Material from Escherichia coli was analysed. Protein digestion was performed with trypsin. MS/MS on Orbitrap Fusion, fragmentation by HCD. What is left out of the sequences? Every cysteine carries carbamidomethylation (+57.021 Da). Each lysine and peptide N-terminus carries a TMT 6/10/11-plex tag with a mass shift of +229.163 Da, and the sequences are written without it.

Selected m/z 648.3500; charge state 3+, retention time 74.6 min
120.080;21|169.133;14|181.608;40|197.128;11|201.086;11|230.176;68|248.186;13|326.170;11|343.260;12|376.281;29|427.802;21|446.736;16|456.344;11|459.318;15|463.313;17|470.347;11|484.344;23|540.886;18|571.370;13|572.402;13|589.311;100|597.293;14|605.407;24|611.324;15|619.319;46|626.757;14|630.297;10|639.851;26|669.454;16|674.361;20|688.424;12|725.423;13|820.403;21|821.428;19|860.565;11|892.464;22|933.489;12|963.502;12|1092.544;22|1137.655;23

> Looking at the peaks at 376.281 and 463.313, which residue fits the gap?
The difference is 87.032, which corresponds to serine (S), residue mass 87.032.

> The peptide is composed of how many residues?
It has 14 residues.

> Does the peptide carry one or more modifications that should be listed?
Yes, it has oxidation on M12.

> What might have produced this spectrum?
VETDFAAEVAAM(ox)SK (prob. 99%)

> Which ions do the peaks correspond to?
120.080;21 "imm. F"|169.133;14 "?"|181.608;40 "?"|197.128;11 "?"|201.086;11 "?"|230.176;68 "?"|248.186;13 "?"|326.170;11 "?"|343.260;12 "?"|376.281;29 "y1"|427.802;21 "?"|446.736;16 "?"|456.344;11 "?"|459.318;15 "?"|463.313;17 "y2"|470.347;11 "?"|484.344;23 "?"|540.886;18 "?"|571.370;13 "?"|572.402;13 "?"|589.311;100 "?"|597.293;14 "?"|605.407;24 "?"|611.324;15 "?"|619.319;46 "?"|626.757;14 "?"|630.297;10 "?"|639.851;26 "?"|669.454;16 "?"|674.361;20 "b4"|688.424;12 "y5-CH4SO"|725.423;13 "?"|820.403;21 "?"|821.428;19 "b5"|860.565;11 "?"|892.464;22 "b6"|933.489;12 "?"|963.502;12 "b7"|1092.544;22 "b8"|1137.655;23 "?"